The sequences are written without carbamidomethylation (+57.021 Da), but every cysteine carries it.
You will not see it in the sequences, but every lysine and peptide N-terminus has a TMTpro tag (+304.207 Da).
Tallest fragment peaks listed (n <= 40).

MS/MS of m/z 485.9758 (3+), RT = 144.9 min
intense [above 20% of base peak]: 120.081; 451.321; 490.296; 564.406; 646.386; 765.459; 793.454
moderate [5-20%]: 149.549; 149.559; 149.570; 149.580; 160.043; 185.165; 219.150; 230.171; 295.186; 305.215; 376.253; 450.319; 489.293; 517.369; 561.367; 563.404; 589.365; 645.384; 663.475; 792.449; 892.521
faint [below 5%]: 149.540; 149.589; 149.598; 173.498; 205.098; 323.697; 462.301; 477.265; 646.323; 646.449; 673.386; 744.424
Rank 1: ANVGFVIK
Confidence in the match: 0.99
Molecular formula: C56[13C]14H116N12[15N]4O16
Monoisotopic mass: 1454.9106 Da
Precursor mass error: -3.5 ppm
Intensity explained: 78%
Bonds covered: 7 of 7
Species: Mus musculus
Neutral mass: 1454.906 Da
Order not shown by the fragments: none
What each peak is: imm(F) (120.081); int(GF) (205.098); whole tag (305.215); b1 (376.253); y1 (451.321); a2 (462.301); b2 (490.296); a3 (561.367); y2 (564.406); b3 (589.365); b4 (646.386); y3-NH3 (646.449); y3 (663.475); a5 (765.459); b5 (793.454); b6 (892.521)

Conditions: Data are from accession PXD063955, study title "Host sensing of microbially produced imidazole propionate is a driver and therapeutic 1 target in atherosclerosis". The biological source of the sample is Mus musculus. The digest was prepared with trypsin. The instrument in this experiment was Orbitrap Fusion; ions were fragmented by HCD.